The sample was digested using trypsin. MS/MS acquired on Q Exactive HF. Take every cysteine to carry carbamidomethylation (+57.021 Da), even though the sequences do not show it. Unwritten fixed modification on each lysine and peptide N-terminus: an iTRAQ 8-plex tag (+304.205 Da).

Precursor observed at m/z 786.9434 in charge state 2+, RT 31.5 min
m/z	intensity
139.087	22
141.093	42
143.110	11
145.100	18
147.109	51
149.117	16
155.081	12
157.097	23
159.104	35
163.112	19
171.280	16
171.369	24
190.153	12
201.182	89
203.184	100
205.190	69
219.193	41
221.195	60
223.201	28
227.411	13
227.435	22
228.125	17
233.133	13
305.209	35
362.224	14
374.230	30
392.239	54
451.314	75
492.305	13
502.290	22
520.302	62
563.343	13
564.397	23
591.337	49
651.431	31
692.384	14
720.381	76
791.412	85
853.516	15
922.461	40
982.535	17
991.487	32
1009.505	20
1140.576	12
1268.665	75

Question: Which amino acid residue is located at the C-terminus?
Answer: K, that is, lysine.

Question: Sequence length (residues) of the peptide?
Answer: A total of 9 residues.

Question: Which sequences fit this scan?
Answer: SQAEAMSLK, near certain

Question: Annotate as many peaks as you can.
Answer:
- b5, 791.412
- b4, 720.381
- y1, 451.314
- b2, 520.302
- b1, 392.239
- b3, 591.337
- b6, 922.461
- intact tag, 305.209
- b7-H2O, 991.487
- y3, 651.431
- y2, 564.397
- b2-H2O, 502.290
- b7, 1009.505
- y6, 982.535
- y5, 853.516
- a4, 692.384
- a3, 563.343
- a2, 492.305

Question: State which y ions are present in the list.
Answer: y1, y2, y3, y5 and y6.

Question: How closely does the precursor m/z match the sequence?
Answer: Since the calculated m/z is 786.9474, the error works out to -5.1 ppm.

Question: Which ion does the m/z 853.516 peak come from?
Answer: The annotation at m/z 853.516 is y5, which stands for the last 5 residues (AMSLK), charge 1+.